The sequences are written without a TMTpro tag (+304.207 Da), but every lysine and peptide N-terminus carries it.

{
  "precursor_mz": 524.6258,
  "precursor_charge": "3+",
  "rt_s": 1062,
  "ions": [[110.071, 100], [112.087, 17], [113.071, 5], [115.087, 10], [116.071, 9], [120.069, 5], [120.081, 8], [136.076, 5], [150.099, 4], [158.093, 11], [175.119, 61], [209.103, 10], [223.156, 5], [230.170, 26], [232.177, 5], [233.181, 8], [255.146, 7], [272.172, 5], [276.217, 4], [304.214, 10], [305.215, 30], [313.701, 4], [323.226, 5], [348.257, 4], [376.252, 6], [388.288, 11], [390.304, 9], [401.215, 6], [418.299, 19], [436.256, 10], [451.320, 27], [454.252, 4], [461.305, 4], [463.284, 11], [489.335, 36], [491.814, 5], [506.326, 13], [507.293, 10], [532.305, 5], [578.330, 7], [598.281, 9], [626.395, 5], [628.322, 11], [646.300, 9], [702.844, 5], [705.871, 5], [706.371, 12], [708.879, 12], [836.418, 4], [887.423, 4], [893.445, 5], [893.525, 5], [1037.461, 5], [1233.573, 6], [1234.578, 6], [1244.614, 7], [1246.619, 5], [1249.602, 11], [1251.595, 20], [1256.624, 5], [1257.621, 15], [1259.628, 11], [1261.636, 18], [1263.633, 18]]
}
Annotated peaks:
y1	175.119
y2^2	304.214
b1	436.256
b2	507.293
b3	578.330
b5	836.418
y1-NH3	158.093
R-NH3 immonium	112.087
cleaved tag	305.215
Possible peptides:
- MAAEEEKR, probable
Mods: only the fixed ones
Calculated monoisotopic mass: 1570.8634 Da
Mass error: -5.0 ppm
Share of listed intensity explained: 21%
Organism: Homo sapiens
Order not shown by the fragments: none

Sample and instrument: The origin of the sample is Homo sapiens. Sample details: strain: LNCaP; material: nuclear lysate. Enzymatic digestion was performed using trypsin. Data were collected with HCD fragmentation on Orbitrap Exploris 480.